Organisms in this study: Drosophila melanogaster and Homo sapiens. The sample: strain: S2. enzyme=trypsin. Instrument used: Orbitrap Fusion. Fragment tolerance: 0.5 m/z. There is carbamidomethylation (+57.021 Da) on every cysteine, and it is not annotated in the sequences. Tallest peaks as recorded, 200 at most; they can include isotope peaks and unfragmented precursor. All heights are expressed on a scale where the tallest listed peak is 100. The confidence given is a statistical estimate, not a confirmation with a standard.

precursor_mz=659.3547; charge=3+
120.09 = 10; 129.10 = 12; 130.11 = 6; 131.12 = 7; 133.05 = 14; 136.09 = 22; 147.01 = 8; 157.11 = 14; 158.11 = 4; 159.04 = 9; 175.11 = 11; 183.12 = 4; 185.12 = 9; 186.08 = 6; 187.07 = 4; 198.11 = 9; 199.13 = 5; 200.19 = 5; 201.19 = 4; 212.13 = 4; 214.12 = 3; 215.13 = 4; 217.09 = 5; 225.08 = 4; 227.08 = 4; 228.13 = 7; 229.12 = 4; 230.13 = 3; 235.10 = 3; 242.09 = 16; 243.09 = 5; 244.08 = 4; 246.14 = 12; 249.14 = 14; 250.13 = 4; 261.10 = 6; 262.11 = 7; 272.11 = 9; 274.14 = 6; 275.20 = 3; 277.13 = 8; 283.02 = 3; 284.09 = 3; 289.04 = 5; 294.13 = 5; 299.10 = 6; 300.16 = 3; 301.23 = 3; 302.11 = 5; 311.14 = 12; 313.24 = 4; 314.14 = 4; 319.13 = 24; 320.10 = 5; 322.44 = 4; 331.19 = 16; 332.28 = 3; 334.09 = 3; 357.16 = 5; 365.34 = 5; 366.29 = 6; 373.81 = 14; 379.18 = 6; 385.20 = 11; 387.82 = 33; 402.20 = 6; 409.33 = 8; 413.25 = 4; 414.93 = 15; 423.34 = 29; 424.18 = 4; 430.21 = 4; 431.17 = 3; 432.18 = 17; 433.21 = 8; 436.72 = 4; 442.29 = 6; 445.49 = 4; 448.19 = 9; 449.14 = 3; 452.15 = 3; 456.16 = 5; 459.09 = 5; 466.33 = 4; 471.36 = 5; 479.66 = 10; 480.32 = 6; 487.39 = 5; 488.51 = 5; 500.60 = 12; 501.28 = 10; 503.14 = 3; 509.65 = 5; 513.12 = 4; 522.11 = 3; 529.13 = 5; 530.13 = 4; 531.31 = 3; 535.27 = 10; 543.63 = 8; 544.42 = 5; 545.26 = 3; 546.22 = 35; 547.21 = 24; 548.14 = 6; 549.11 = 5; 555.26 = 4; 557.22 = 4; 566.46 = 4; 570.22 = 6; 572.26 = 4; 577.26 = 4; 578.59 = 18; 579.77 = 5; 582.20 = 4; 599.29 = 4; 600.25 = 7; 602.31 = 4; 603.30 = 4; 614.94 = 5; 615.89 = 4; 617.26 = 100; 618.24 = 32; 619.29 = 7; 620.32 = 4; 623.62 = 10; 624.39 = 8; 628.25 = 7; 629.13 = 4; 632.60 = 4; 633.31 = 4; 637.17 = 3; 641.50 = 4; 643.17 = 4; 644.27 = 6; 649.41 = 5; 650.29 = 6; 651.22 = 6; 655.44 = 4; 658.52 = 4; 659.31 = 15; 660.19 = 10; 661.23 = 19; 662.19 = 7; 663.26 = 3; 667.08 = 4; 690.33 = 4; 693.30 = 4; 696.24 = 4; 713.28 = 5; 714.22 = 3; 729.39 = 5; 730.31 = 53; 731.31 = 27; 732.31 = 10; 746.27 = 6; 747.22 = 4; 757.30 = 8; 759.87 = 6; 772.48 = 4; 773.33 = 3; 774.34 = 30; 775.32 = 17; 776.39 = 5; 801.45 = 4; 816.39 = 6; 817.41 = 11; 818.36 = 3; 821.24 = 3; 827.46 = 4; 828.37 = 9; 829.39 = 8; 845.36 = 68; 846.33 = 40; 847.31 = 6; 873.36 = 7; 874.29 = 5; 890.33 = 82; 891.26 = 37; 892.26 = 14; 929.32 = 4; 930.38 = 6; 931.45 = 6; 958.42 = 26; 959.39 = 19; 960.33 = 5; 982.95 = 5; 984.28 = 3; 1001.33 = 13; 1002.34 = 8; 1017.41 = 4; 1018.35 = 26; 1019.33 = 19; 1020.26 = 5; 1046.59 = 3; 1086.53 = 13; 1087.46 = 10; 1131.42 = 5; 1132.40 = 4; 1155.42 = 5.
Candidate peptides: {"NPVHVNLALQCIANIGSR": 0.99}
Elemental formula: C84H142N28O25S
Calculated mass: 1975.0422 Da
Explained intensity: 45%
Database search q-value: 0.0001
Neutral mass: 1975.042 Da
Peak identities: 175.11 y1; 262.11 y2; 319.13 y3; 432.18 y4; 546.22 y5; 617.26 y6; 730.31 y7; 890.33 y8; 1018.35 y9; 311.14 b3; 448.19 b4; 331.19 b6^2+; 774.34 b7; 387.82 b7^2+; 845.36 b8; 423.34 b8^2+; 958.42 b9; 479.66 b9^2+; 1086.53 b10; 623.62 b11^2+; 757.30 b7-NH3; 828.37 b8-NH3; 817.41 a8; 449.14 b4 iso1; 618.24 y6 iso1; 731.31 y7 iso1; 775.32 b7 iso1; 846.33 b8 iso1; 891.26 y8 iso1; 959.39 b9 iso1; 1019.33 y9 iso1; 1087.46 b10 iso1